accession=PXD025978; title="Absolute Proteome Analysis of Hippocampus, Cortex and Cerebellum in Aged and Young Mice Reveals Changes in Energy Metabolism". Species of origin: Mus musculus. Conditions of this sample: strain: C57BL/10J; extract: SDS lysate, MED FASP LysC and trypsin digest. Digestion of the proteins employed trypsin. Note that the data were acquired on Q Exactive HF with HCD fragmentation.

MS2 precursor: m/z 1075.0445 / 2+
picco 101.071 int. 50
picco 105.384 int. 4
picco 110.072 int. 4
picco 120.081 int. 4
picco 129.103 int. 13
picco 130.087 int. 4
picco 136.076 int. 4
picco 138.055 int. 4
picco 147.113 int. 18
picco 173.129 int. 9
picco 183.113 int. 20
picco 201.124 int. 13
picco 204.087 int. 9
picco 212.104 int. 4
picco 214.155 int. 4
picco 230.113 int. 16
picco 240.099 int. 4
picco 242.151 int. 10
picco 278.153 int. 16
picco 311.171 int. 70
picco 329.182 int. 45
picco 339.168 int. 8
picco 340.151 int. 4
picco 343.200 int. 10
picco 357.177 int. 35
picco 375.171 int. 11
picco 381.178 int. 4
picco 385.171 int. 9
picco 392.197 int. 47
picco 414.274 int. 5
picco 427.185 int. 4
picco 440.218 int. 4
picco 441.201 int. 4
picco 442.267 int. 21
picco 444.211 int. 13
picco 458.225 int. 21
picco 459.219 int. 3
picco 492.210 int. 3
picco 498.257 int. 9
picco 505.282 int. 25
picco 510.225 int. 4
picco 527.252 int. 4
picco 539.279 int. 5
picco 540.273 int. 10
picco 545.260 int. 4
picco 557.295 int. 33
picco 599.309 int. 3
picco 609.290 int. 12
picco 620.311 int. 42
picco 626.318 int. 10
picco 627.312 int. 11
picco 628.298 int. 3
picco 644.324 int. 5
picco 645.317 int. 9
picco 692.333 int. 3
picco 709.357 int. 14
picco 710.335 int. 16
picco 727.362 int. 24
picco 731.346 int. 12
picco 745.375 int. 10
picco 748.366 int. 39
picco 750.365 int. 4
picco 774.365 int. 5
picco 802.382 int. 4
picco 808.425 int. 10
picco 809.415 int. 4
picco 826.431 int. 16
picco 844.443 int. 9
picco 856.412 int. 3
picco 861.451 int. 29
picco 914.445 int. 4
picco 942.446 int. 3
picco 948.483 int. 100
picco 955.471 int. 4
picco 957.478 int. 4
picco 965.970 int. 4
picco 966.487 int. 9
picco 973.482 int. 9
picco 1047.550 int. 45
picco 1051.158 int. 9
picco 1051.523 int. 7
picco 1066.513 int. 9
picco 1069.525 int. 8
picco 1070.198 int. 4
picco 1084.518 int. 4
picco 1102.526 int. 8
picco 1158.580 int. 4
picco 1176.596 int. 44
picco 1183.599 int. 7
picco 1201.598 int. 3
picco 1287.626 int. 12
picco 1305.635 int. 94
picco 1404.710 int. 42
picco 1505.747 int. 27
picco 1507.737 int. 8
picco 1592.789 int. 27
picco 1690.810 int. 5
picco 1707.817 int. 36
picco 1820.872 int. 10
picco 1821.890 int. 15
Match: VTQLDSTVEEVSLQDINMK
Probability correct: 99%
Modifications: none | Calculated mass: 2148.0620 Da | Precursor mass error: +5.8 ppm | Matched intensity: 81% | Protein match: Actin-binding protein WASF3 (Wasf3, Q8VHI6) | Protein positions: 80-98 | Residues whose order the peaks leave open: V1-T2
Annotated peaks:
y1: 147.113
y2: 278.153
y3: 392.197
y4: 505.282
y5: 620.311
y6: 748.366
y7: 861.451
y8: 948.483
y9: 1047.550
y10: 1176.596
y11: 1305.635
y12: 1404.710
y13: 1505.747
y14: 1592.789
y15: 1707.817
b2: 201.124
b3: 329.182
b4: 442.267
b5: 557.295
b6: 644.324
b7: 745.375
b8: 844.443
b9: 973.482
b10: 1102.526
b11: 1201.598
y1-H2O: 129.103
y1-NH3: 130.087
y3-NH3: 375.171
y6-NH3: 731.346
y10-H2O: 1158.580
y11-H2O: 1287.626
y17-H2O 2+: 965.970
b2-H2O: 183.113
b3-H2O: 311.171
b5-H2O: 539.279
b5-NH3: 540.273
b6-H2O: 626.318
b7-H2O: 727.362
b8-H2O: 826.431
b9-H2O: 955.471
b10-H2O: 1084.518
b11-H2O: 1183.599
a2: 173.129
a4: 414.274
int. TQ-H2O: 212.104
int. QL-CO: 214.155
int. TQ: 230.113
int. QL: 242.151
int. TQL: 343.200
int. QLD: 357.177
int. QLDS: 444.211
int. TQLD: 458.225
immonium Q: 101.071